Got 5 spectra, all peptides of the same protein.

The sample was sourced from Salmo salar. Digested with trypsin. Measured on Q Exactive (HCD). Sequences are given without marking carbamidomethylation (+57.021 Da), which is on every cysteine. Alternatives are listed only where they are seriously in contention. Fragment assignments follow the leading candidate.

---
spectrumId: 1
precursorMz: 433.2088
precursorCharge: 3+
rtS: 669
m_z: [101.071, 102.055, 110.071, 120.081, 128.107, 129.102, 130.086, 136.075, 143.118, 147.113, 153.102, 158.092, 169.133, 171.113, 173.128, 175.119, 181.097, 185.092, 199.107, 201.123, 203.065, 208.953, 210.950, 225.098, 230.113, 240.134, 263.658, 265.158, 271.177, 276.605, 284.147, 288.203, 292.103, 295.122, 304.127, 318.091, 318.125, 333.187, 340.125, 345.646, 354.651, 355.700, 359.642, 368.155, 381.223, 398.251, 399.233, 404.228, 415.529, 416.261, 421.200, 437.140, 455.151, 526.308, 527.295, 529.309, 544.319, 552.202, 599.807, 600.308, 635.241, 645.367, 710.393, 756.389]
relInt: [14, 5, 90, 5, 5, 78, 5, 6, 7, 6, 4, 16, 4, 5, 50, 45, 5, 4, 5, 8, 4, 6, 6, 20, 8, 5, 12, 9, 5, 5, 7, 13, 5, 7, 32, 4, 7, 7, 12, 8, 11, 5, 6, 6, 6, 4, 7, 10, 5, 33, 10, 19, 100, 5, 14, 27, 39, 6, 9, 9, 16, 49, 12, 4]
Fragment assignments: y1 +R 175.119 | y2 +I 288.203 | y3 +Q 416.261 | y4 +Q 544.319 | y5 +T 645.367 | b2 +HS 225.098 | b3 +D 340.125 | b4 +D 455.151 | b5 +P 552.202 | b5^2 276.605 | y1-NH3 158.092 | y2-NH3 271.177 | y3-H2O 398.251 | y3-NH3 399.233 | y4-H2O 526.308 | y4-NH3 527.295 | b4-H2O 437.140 | b6-H2O 635.241 | b6-H2O^2 318.125 | PT-CO internal 171.113 | PT-H2O internal 181.097 | PT internal 199.107 | SD internal 203.065 | TQ internal 230.113 | SDD internal 318.091 | imm(Q) 101.071 | imm(H) 110.071
Leading candidate: HSDDPTTQQIR
Confidence: 99%

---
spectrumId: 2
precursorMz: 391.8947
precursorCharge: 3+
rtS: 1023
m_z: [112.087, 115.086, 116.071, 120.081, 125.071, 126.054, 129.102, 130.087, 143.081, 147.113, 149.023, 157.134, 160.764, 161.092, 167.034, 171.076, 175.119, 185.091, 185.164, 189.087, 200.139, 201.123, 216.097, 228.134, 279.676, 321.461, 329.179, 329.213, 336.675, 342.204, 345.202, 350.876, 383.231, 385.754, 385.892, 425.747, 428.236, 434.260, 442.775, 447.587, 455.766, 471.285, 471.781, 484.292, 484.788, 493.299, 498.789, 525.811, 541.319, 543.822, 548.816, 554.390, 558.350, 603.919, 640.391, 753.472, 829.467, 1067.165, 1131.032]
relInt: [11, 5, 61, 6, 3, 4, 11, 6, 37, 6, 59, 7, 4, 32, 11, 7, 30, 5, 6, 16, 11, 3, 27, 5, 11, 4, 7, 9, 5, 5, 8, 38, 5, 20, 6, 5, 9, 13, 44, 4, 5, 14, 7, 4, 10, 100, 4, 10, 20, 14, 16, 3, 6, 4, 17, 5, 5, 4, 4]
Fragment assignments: y1 +R 175.119 | y4 +LNR 558.350 | y4^2 279.676 | y5^2 +V 329.213 | y6^2 +L 385.754 | y7^2 +N 442.775 | y8^2 +T 493.299 | y9^2 +T 543.822 | b2 +ST 189.087 | y3-NH3 428.236 | y4-NH3 541.319 | y5-NH3 640.391 | y6-NH3 753.472 | y7-NH3^2 434.260 | y8-H2O^2 484.292 | y8-NH3^2 484.788 | b2-H2O 171.076 | a2 161.092 | prec-H2O^3 385.892 | NL-CO internal 200.139 | TN internal 216.097 | NL internal 228.134 | TNL internal 329.179 | imm(R-NH3) 112.087
Leading candidate: STTNLVLNRR
Confidence: 99%

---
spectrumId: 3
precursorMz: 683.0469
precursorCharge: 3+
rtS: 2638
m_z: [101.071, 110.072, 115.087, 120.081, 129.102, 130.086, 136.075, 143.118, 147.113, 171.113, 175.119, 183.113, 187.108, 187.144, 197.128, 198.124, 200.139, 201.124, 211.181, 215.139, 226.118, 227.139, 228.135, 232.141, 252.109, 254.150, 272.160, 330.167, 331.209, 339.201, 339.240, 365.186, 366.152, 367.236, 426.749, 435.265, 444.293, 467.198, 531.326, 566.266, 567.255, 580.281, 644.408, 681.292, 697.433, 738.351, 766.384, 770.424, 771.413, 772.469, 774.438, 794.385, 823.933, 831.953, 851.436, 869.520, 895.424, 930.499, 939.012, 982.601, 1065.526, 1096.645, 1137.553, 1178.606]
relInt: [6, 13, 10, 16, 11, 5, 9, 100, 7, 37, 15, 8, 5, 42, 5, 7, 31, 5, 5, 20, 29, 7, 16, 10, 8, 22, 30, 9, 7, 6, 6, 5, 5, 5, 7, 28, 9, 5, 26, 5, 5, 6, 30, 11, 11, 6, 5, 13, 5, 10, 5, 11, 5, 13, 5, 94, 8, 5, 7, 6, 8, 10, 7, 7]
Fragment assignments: y1 +R 175.119 | y2 +G 232.141 | y3 +V 331.209 | y4 +L 444.293 | y5 +S 531.326 | y6 +L 644.408 | y7 +Q 772.469 | y8 +P 869.520 | y8^2 435.265 | y9 +I 982.601 | y10 +N 1096.645 | y14^2 774.438 | y15^2 +D 831.953 | y17^2 +TL 939.012 | b2 +GI 171.113 | b3 +T 272.160 | b10 1065.526 | b11 +I 1178.606 | y8-NH3^2 426.749 | y17-NH3^2 930.499 | b3-H2O 254.150 | b4-H2O 367.236 | a2 143.118 | VT-H2O internal 183.113 | IT-CO internal 187.144 | IT-H2O internal 197.128 | PQ-CO internal 198.124 | NI-CO internal 200.139 | VT internal 201.124 | IT internal 215.139 | PQ internal 226.118 | NI internal 228.135 | NH internal 252.109 | TLD internal 330.167 | IPQ internal 339.201 | NHN internal 366.152 | TNHN internal 467.198 | imm(Q) 101.071 | imm(H) 110.072
Leading candidate: GITLDVTNHNIPQLSLVGR
Confidence: 99%

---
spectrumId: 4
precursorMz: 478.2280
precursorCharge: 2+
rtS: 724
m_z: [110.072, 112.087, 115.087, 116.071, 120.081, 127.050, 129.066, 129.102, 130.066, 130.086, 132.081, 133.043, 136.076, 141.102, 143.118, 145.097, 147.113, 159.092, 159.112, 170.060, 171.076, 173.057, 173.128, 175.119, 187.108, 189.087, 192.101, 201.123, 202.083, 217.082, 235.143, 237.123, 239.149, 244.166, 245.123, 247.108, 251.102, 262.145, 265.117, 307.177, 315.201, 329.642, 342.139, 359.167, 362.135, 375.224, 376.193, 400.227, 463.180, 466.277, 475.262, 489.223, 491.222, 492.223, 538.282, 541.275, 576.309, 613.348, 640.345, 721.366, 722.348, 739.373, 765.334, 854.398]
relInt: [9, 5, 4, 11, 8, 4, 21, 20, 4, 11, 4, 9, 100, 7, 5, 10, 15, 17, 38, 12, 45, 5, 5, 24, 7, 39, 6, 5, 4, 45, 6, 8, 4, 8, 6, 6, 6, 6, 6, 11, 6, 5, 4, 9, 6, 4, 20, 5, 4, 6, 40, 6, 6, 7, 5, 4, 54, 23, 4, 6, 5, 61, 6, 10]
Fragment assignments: y1 +R 175.119 | y3 +NS 376.193 | y4 +V 475.262 | y5 +T 576.309 | y6 +Y 739.373 | y7 +D 854.398 | b2 +TD 217.082 | y2-NH3 245.123 | y3-NH3 359.167 | y6-H2O 721.366 | y6-NH3 722.348 | b3-H2O 362.135 | b4-H2O 463.180 | a2 189.087 | TV-CO internal 173.128 | TV internal 201.123 | NS internal 202.083 | YT-CO internal 237.123 | YT-H2O internal 247.108 | YT internal 265.117 | imm(R-NH3) 112.087 | imm(Y) 136.076
Leading candidate: TDYTVNSR
Confidence: 99%

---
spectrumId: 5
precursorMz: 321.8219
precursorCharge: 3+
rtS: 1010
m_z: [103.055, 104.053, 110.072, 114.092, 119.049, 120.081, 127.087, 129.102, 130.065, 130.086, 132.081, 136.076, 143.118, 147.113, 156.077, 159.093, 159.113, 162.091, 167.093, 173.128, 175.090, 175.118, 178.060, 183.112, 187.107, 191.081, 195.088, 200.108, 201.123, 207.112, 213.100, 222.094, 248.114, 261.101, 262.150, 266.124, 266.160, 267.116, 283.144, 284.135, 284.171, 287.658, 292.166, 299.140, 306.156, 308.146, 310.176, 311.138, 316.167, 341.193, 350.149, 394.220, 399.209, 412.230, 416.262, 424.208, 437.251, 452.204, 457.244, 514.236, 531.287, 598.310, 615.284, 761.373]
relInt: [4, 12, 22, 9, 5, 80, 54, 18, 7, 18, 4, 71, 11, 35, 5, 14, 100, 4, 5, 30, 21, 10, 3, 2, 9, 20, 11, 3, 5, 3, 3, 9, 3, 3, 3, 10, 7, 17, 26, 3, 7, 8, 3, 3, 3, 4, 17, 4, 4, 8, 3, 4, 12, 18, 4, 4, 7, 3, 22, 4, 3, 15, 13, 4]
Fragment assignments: y1 +K 147.113 | y2 +H 284.171 | y3 +G 341.193 | y4 +A 412.230 | y5 +W 598.310 | y5^3 200.108 | y6 +Y 761.373 | y1-H2O 129.102 | y1-NH3 130.086 | y2-H2O 266.160 | y4-H2O 394.220 | a2 175.090 | AGH internal 266.124 | WAGH internal 452.204 | imm(M) 104.053 | imm(H) 110.072 | imm(Y) 136.076 | imm(W) 159.093
Leading candidate: AMYWAGHK
Confidence: 99%

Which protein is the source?
Apolipoprotein B-100 (apoba, A0A1S3SQ44).